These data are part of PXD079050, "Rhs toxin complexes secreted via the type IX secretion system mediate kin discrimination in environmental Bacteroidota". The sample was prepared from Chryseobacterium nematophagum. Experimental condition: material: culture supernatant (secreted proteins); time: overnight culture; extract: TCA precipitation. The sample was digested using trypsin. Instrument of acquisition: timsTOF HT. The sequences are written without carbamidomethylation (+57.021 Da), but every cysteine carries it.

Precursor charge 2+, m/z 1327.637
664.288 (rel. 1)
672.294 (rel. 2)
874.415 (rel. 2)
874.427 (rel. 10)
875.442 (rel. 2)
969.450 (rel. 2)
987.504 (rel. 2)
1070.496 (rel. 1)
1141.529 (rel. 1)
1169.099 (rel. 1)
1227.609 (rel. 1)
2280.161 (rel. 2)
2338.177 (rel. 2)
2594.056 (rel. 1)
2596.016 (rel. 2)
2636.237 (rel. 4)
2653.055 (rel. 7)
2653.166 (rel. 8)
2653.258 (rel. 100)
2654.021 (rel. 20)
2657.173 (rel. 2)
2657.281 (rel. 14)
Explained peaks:
664.288: y6
874.427: y8
987.504: y9
2280.161: y23
1169.099: y24^2
672.294: b7
Top candidate: DSN(deam)GPISAGGITAGASYFIPLSSEGER (prob. 0.45); DSNGPISAGGITAGASYFIPLSSEGER selected as M+1 (prob. 0.10)
Deamidation and a 13C precursor both add about 1 Da.
Measured neutral mass: 2653.259 Da